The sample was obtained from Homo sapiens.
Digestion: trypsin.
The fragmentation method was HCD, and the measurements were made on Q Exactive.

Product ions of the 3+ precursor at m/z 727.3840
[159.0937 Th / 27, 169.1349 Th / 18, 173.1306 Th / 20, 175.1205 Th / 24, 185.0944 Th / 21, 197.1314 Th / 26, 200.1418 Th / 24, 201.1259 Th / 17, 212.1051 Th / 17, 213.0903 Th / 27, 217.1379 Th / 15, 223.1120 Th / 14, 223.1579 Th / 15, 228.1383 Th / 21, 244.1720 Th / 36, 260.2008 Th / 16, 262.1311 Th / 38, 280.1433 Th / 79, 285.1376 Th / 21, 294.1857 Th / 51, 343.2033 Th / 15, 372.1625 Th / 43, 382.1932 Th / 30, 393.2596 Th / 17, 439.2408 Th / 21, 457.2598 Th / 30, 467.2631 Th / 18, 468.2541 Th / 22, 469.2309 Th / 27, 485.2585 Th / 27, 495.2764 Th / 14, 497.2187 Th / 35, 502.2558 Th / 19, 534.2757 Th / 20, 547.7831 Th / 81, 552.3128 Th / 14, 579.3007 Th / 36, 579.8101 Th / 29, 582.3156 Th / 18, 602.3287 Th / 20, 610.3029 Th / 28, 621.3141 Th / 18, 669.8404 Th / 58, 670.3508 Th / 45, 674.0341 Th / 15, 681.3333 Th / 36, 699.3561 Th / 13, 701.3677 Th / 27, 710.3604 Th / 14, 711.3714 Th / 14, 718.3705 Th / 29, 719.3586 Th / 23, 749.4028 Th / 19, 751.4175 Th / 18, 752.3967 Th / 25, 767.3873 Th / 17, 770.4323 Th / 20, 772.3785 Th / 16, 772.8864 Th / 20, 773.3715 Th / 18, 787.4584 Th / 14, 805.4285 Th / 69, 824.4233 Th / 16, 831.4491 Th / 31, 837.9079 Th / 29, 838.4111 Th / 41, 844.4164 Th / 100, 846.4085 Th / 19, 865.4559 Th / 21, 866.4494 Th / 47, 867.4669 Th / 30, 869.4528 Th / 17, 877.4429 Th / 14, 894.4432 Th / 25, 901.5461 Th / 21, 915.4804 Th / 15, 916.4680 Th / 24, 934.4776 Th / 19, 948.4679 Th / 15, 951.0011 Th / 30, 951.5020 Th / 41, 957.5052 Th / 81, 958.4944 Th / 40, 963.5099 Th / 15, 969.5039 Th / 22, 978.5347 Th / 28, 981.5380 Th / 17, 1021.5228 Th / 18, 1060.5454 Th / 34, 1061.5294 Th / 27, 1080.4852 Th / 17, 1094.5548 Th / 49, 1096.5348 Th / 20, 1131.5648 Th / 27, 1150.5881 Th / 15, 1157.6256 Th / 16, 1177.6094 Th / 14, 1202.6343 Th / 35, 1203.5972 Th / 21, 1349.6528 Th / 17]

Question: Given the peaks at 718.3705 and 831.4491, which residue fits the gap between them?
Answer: Gap 113.0786: leucine or isoleucine (L/I), residue mass 113.0841.

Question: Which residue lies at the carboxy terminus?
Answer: Residue: lysine (K).

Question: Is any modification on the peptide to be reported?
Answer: Negative.

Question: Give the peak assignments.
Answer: y2 +FK 294.1857, y3 +V 393.2596, y3++ 197.1314, y7 751.4175, y8 +D 866.4494, y9++ +H 502.2558, y10 +G 1060.5454, y11 +A 1131.5648, y13 +FA 1349.6528, y18++ 951.0011, b3 +AAH 280.1433, b7 718.3705, b8 +L 831.4491, b9 +F 978.5347, b12 +AAG 1177.6094, b16++ 772.3785, b17++ +M 837.9079, b18++ +I 894.4432, b3-H2O 262.1311, b16++ iso1 772.8864, b17++ iso1 838.4111, y18++ iso1 951.5020

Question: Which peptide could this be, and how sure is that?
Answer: AAHPNLNLFAAGHDGGMIVFK
ID confidence: very high, 99%

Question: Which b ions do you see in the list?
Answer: b3, b7, b8, b9, b12, b16, b17 and b18.

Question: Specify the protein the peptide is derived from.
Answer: Coatomer subunit alpha (COPA, P53621), residues 298 to 318.

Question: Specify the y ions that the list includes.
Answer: y2, y3, y7, y8, y9, y10, y11, y13 and y18.

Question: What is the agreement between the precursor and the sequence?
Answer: Theory gives m/z 727.3738; the error is then +14.0 ppm.